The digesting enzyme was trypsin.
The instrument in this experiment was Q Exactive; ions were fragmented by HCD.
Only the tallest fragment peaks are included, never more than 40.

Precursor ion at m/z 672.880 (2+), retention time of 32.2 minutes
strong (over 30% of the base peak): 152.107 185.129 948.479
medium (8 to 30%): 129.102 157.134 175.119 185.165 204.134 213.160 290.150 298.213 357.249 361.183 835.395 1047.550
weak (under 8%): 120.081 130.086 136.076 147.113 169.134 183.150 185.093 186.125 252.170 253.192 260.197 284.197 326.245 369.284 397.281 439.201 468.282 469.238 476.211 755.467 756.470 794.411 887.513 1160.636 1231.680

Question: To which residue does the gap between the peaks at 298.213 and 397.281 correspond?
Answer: A gap of 99.068 fits valine (V), residue mass 99.068.

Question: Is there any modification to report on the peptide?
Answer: Yes. To report: crotonylation on K7.

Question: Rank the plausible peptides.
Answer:
#1 IALVLYK[Crotonyl]DGER (prob. 90%)

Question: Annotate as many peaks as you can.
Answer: 136.08: Imm-Y; 157.13: a2; 175.12: y1; 185.13: b2; 185.17: LV-CO internal; 213.16: LV internal; 284.20: ALV internal; 298.21: b3; 326.25: LVL internal; 361.18: y3; 369.28: a4; 397.28: b4; 476.21: y4; 835.40: y6; 948.48: y7; 1047.55: y8; 1160.64: y9; 1231.68: y10

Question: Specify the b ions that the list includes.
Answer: b2, b3 and b4.

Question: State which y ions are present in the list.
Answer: y1, y3, y4, y6, y7, y8, y9 and y10.

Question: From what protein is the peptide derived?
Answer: Large ribosomal subunit protein uL2 (rplB, P60424), residues 91 to 101.

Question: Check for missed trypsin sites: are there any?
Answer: None were missed.